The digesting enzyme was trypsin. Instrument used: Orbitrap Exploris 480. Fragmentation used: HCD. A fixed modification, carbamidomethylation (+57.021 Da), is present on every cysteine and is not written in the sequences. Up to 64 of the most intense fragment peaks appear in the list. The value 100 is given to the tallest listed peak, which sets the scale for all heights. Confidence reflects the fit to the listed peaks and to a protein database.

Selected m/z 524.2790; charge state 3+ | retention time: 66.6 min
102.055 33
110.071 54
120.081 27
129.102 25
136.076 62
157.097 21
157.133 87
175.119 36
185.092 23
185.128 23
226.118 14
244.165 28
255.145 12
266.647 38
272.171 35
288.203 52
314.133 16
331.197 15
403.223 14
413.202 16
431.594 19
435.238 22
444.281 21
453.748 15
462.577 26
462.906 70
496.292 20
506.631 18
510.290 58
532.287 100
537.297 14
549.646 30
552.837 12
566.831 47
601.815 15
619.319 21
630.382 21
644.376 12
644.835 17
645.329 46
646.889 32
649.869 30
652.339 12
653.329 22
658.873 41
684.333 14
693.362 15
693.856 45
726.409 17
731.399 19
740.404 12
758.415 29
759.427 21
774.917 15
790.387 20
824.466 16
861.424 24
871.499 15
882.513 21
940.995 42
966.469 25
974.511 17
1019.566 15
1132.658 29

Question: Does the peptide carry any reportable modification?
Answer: Yes. Reportable: deamidation on N12.

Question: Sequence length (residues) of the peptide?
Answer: 14 amino acid residues.

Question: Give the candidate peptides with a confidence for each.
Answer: AIPSEVLAHSYN(+0.98)LR, confident, 98%

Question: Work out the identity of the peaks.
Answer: y1 +R at 175.119; y2 +L at 288.203; y3 +N(+0.98) at 403.223; y5 +SY at 653.329; y6 +H at 790.387; y7 +A at 861.424; y8 +L at 974.511; y9^2 +V at 537.297; y10^2 +E at 601.815; y11^2 +S at 645.329; y12^2 +P at 693.856; y12^3 at 462.906; b2 +AI at 185.128; a2 at 157.133; internal-PSE at 314.133; internal-PSEV at 413.202; imm(E) at 102.055; imm(H) at 110.071; imm(Y) at 136.076